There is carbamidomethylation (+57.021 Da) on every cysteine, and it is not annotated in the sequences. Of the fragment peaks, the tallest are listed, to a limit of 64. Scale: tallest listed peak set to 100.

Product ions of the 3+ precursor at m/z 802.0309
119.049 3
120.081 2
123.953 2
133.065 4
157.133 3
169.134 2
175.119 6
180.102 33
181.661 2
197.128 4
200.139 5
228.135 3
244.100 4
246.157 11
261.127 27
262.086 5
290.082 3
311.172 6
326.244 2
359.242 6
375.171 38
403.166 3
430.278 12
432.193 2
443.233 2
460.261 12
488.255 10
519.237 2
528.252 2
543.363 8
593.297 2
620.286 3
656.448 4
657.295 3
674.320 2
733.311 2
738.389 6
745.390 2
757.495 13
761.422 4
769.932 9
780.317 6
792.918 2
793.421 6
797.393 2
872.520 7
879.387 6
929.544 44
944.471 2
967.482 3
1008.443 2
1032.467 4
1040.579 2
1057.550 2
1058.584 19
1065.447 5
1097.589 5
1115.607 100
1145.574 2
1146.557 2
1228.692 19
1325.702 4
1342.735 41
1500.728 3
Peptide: ALEGFTM[Oxidation]FALNQGEVCTCPSR
Match confidence: good, 90%
Close rivals: -
Modifications: oxidation on M7
Bonds covered: 7 of 20
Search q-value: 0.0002
Order not shown by the fragments: A1-Q12, C18-S20
Explained peaks:
120.081: F immonium
157.133: a2
175.119: y1
519.237: y4
620.286: y5
780.317: y6
879.387: y7
1008.443: y8
1065.447: y9
Apparently also in the isolation window: LM[Oxidation]NLGEGDTLLAIAR (2+, m/z 801.93): y2 246.157, b2 261.127, y3 359.242, b3 375.171, y4 430.278, b4 488.255, y5 543.363, y6 656.448, b6 674.320, y7 757.495, y8 872.520, y9 929.544, y10 1058.584, y11 1115.607, y12 1228.692, y13 1342.735

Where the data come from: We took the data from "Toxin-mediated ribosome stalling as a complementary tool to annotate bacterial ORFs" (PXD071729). Sample from Mycobacterium tuberculosis H37Rv. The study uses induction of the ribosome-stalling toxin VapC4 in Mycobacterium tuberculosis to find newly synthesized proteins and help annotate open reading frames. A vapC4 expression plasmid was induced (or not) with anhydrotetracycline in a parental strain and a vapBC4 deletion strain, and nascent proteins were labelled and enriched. Digestion of the proteins employed trypsin. The instrument used was Orbitrap Eclipse.